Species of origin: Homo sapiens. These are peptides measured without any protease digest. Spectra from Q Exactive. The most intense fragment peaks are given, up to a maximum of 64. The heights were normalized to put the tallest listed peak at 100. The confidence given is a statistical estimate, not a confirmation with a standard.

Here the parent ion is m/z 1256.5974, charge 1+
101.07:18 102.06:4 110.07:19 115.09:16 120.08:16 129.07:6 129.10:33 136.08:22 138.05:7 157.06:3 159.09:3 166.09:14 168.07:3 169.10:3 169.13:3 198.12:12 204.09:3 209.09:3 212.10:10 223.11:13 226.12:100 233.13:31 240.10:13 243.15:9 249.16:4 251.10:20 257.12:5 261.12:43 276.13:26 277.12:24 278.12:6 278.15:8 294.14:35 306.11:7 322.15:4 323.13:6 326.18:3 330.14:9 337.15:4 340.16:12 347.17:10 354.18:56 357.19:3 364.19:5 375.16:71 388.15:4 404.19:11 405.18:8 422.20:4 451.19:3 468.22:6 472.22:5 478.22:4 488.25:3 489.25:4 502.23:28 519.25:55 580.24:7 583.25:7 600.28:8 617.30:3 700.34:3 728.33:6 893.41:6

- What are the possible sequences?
  SYIPYNPQQF
Confidence: 0.99

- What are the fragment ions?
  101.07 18 Imm-Q
102.06 4 none
110.07 19 none
115.09 16 none
120.08 16 Imm-F
129.07 6 none
129.10 33 none
136.08 22 Imm-Y
138.05 7 none
157.06 3 none
159.09 3 none
166.09 14 y(1)
168.07 3 none
169.10 3 none
169.13 3 none
198.12 12 none
204.09 3 none
209.09 3 none
212.10 10 none
223.11 13 a(2)
226.12 100 none
233.13 31 none
240.10 13 none
243.15 9 none
249.16 4 none
251.10 20 b(2)
257.12 5 none
261.12 43 none
276.13 26 y(2)-H2O
277.12 24 none
278.12 6 none
278.15 8 none
294.14 35 y(2)
306.11 7 none
322.15 4 none
323.13 6 none
326.18 3 none
330.14 9 none
337.15 4 none
340.16 12 int(NPQ)
347.17 10 none
354.18 56 int(PQQ)
357.19 3 none
364.19 5 b(3)
375.16 71 int(PYN)
388.15 4 none
404.19 11 y(3)-H2O
405.18 8 none
422.20 4 y(3)
451.19 3 none
468.22 6 int(NPQQ)
472.22 5 int(PYNP)
478.22 4 none
488.25 3 int(IPYN)
489.25 4 none
502.23 28 none
519.25 55 y(4)
580.24 7 none
583.25 7 none
600.28 8 int(PYNPQ)
617.30 3 none
700.34 3 none
728.33 6 int(PYNPQQ)
893.41 6 y(7)

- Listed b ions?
  b2 and b3.

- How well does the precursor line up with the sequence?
  Error +2.2 ppm vs. calculated m/z 1256.5946.

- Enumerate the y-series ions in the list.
  y1, y2, y3, y4 and y7.

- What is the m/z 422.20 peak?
  The signal at m/z 422.20 corresponds to y(3), namely the last 3 residues (QQF), charge 1+.